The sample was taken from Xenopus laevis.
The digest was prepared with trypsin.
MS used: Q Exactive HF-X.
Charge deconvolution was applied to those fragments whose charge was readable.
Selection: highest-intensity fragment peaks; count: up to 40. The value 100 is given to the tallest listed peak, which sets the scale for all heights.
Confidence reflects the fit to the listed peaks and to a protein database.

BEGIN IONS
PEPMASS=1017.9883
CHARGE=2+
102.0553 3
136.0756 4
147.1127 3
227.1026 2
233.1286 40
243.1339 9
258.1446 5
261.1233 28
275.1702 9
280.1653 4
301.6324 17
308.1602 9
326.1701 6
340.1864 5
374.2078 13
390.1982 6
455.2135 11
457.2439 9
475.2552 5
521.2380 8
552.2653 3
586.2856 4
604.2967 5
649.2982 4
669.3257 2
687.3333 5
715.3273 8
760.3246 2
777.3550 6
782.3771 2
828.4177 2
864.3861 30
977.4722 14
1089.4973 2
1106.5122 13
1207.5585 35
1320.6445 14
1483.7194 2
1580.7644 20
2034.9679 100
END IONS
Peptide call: (pyro)-QTLEPYLTEISQQMDQK
Assignment confidence: 0.99
Lower-ranked matches: -
Chemical formula: C88H139N21O32S | Precursor error: +0.2 ppm | Share of listed intensity explained: 92% | Bond coverage: 14 of 16 | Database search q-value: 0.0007 | Order not shown by the fragments: Q1-L3
Interpreted peaks: 147.1127 (y1), 275.1702 (y2), 390.1982 (y3), 521.2380 (y4), 649.2982 (y5), 777.3550 (y6), 864.3861 (y7), 977.4722 (y8), 1106.5122 (y9), 1207.5585 (y10), 1320.6445 (y11), 1483.7194 (y12), 1580.7644 (y13), 326.1701 (b3), 455.2135 (b4), 552.2653 (b5), 715.3273 (b6), 828.4177 (b7), 258.1446 (y2-NH3), 760.3246 (y6-NH3), 782.3771 (y13-NH3(2+)), 308.1602 (b3-H2O), 687.3333 (a6), 2034.9679 (precursor), 227.1026 (EP internal), 233.1286 (PY-CO internal), 243.1339 (LE internal), 261.1233 (PY internal), 340.1864 (LEP internal), 374.2078 (PYL internal), 475.2552 (PYLT internal), 604.2967 (PYLTE internal), 102.0553 (Imm-E), 136.0756 (Imm-Y)